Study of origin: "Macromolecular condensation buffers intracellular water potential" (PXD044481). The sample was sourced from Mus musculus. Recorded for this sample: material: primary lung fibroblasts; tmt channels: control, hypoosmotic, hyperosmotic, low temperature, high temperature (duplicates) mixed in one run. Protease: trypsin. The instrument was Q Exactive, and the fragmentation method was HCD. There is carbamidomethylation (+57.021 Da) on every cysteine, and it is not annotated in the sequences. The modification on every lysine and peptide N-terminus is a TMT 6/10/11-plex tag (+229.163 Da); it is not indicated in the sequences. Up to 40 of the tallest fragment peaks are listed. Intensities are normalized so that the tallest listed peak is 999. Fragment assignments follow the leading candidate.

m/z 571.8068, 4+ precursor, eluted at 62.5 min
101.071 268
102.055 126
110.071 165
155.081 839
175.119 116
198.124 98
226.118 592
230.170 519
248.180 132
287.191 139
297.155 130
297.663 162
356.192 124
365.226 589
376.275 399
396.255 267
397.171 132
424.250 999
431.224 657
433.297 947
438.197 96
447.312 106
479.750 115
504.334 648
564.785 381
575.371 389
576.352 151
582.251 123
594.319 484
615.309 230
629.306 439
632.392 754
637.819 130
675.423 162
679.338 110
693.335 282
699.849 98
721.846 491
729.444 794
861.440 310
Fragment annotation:
ion	m/z
y1	376.28
y2	433.30
y3	504.33
y4	575.37
y5	632.39
y6	729.44
y6^2	365.23
b1	287.19
b2	424.25
b4	594.32
b4^2	297.66
b7	861.44
b7^2	431.22
b8^2	479.75
b10^2	564.79
b11^2	629.31
b12^2	693.34
b13^2	721.85
a2	396.26
int. GP	155.08
int. PGA	226.12
int. PGAA	297.16
int. PP[Oxidation]GE	397.17
int. P[Oxidation]GPP[Oxidation]G	438.20
int. PP[Oxidation]GEQG	582.25
imm Q	101.07
imm E	102.06
imm H	110.07
intact tag	230.17
Leading candidate: GHP[Oxidation]GPP[Oxidation]GPP[Oxidation]GEQGLPGAAGK
Assignment confidence: 65%